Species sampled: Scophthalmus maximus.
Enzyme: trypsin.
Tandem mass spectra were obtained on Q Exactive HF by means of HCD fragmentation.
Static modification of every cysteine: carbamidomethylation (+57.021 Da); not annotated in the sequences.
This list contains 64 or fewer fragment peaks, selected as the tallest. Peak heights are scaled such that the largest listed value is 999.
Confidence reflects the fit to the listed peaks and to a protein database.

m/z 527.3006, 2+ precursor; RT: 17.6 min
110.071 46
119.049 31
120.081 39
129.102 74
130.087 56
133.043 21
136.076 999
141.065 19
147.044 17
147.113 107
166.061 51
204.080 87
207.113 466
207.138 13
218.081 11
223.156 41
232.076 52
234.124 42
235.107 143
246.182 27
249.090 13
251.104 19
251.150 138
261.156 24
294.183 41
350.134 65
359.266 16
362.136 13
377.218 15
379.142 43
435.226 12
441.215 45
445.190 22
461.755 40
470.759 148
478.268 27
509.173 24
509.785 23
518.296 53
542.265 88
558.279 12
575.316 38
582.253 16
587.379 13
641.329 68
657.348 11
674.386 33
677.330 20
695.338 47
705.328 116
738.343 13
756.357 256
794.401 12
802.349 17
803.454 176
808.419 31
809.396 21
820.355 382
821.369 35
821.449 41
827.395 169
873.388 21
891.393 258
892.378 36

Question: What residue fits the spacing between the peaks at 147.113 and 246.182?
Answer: The spacing comes out at 99.069. That corresponds to valine (V), residue mass 99.068.

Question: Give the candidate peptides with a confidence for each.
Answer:
#1 LHSEIDIVK, 0.99

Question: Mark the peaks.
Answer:
147.113,y1 +K
246.182,y2 +V
359.266,y3 +I
587.379,y5 +ID
803.454,y7 +SE
470.759,y8++ +H
251.150,b2 +LH
695.338,b6
808.419,b7 +I
129.102,y1-H2O
130.087,y1-NH3
461.755,y8-H2O++
677.330,b6-H2O
223.156,a2
518.296,precursor-H2O++
110.071,H immonium
Probable second peptide in the scan: YADYTM(+15.99)FK, 2+, precursor 527.73. Ions: b2 235.107, y2 294.183, b3 350.134, y3 441.215, y4 542.265, y5 705.328, y6 820.355, y7 891.393